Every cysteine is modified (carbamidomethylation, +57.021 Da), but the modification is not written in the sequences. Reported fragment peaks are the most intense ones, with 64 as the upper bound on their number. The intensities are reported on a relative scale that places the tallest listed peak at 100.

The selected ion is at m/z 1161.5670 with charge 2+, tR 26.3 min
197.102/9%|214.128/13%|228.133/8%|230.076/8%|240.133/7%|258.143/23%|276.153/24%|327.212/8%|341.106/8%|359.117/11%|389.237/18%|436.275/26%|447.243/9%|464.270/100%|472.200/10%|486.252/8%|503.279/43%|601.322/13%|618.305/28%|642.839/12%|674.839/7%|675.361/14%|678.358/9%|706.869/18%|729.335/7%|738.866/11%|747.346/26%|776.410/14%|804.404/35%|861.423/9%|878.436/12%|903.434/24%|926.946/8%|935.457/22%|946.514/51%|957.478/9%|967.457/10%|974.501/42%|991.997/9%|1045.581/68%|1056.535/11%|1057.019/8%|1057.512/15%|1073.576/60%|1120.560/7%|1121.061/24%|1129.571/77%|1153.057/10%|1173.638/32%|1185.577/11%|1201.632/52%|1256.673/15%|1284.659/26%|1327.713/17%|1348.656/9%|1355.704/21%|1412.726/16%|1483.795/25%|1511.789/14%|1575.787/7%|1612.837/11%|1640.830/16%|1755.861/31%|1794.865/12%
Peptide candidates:
1. GRLHPNEGIVQM(ox)AGVEDNLEK | 0.99
Mods: oxidation on M12
Monoisotopic mass: 2321.1434 Da
Share of listed intensity explained: 80%
Cleavages seen: 17 of 20
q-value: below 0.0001
Protein: Glutamine--fructose-6-phosphate aminotransferase [isomerizing] (glmS, A5FLQ7)
Location: 276-296
Neutral mass: 2321.119 Da
Stretches of unproven order: G1-R2, P5-N6, E20-K21
Annotation:
197.102 → b2-NH3
214.128 → b2
228.133 → int VQ
230.076 → int DN
258.143 → y2-H2O
276.153 → y2
327.212 → b3
341.106 → int EDN-H2O
359.117 → int EDN
389.237 → y3
436.275 → a4
447.243 → b4-NH3
464.270 → b4
472.200 → int EDNL
486.252 → y4-NH3
503.279 → y4
601.322 → b11++
618.305 → y5
674.839 → b12++
675.361 → b6
729.335 → y6-H2O
738.866 → b14++
747.346 → y6
776.410 → a7
804.404 → b7
861.423 → b8
903.434 → y8
946.514 → a9
957.478 → b9-NH3
967.457 → b18++
974.501 → b9
1045.581 → a10
1057.512 → y10-CH4SO
1073.576 → b10
1129.571 → p-CH4SO++
1153.057 → p-NH3++
1173.638 → a11
1201.632 → b11
1355.704 → b13-CH4SO
1412.726 → b14-CH4SO
1511.789 → b15-CH4SO
1575.787 → b15
1640.830 → b16-CH4SO
1755.861 → b17-CH4SO
1794.865 → y17-CH4SO

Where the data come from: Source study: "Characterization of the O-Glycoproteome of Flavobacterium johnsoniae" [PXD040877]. Biological source: Flavobacterium johnsoniae UW101. Experimental condition: strain: UW101; material: soluble fraction; extract: SDS-PAGE gel bands, trypsin digest. The digest was prepared with trypsin. Run on Orbitrap Fusion Lumos.